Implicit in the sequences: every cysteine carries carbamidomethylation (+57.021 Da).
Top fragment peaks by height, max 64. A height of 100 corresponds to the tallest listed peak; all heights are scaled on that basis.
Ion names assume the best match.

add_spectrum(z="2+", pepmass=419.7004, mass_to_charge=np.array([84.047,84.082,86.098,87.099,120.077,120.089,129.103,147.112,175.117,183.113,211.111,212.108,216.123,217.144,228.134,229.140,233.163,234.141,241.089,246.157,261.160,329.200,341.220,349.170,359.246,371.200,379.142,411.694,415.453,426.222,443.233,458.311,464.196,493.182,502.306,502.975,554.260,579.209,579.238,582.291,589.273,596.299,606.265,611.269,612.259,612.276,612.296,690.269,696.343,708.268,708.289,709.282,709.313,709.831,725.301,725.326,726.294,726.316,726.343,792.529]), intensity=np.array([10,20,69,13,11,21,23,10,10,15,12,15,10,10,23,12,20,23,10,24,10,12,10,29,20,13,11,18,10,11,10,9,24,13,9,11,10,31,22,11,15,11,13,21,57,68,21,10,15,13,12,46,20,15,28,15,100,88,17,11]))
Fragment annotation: y1 +K at 147.112, y2 +S at 234.141, y3 +D at 349.170, y4 +D at 464.196, y5 +F at 611.269, y6 +N at 725.301, b2 +IN at 228.134, y1-H2O at 129.103, y6-NH3 at 708.289, b2-NH3 at 211.111, immonium L/I at 86.098, immonium F at 120.077
Leading candidate: INFDDSK (high, 99%)
Elemental formula: C36H55N9O14
Theoretical neutral mass: 837.3868 Da
Precursor error: -0.7 ppm
Matched intensity: 23%
Bonds covered: 6 of 6
Taxon: Homo sapiens
Observed mass: 837.386 Da
Order taken from the database: none

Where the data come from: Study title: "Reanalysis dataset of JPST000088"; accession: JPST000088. This sample is of Homo sapiens origin. Proteolytic enzyme: trypsin. Recorded on TripleTOF 5600.